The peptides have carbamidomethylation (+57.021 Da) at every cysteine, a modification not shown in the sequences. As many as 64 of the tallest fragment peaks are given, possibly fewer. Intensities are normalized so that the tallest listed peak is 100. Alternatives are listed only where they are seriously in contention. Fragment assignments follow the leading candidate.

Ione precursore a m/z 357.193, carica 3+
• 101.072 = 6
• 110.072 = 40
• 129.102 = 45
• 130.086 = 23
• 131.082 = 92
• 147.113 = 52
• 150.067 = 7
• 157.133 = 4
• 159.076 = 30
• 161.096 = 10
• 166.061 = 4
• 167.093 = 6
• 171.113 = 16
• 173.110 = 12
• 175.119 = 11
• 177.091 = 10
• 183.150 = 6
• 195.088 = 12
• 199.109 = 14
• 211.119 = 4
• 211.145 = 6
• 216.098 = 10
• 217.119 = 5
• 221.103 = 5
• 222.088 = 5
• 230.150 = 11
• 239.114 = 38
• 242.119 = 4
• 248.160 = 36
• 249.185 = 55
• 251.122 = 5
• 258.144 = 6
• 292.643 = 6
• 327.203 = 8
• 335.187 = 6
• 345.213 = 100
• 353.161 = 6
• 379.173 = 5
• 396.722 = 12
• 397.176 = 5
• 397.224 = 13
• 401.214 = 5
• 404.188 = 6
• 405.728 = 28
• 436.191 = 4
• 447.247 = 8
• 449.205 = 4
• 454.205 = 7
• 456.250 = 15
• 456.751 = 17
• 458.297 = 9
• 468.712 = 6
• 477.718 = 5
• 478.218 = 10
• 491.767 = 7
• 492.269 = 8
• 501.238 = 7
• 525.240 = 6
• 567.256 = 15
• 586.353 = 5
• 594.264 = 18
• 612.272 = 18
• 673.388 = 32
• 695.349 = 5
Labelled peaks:
* 147.113 = y1 +K
* 248.160 = y2 +T
* 345.213 = y3 +P
* 173.110 = y3^2+
* 458.297 = y4 +I
* 586.353 = y5 +Q
* 673.388 = y6 +S
* 405.728 = y7^2+ +H
* 456.250 = y8^2+ +T
* 491.767 = y9^2+ +A
* 159.076 = b2 +SA
* 612.272 = b6
* 129.102 = y1-H2O
* 130.086 = y1-NH3
* 230.150 = y2-H2O
* 327.203 = y3-H2O
* 396.722 = y7-H2O^2+
* 447.247 = y8-H2O^2+
* 379.173 = b4-H2O
* 594.264 = b6-H2O
* 131.082 = a2
* 171.113 = internal-PT-CO
* 183.150 = internal-IP-CO
* 199.109 = internal-PT
* 211.119 = internal-TH-CO
* 211.145 = internal-IP
* 216.098 = internal-SQ
* 221.103 = internal-TH-H2O
* 239.114 = internal-TH
* 454.205 = internal-THSQ
* 101.072 = Imm-Q
* 110.072 = Imm-H
* 456.751 = y8^2+ 13C
* 492.269 = y9^2+ 13C
Likeliest peptide: SATHSQIPTK
ID confidence: 0.99
Modifications: none; Elemental formula: C45H76N14O16; Monoisotopic mass: 1068.5564 Da; Backbone bonds with an ion: 9 of 9; Protein's organism: Burkholderia thailandensis

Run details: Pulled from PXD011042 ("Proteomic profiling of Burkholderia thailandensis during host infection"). The study's record names Homo sapiens and Burkholderia thailandensis. Experimental condition: extract: total lysate (input); fraction: gel band 9. Proteolysis: trypsin. Acquired on Q Exactive.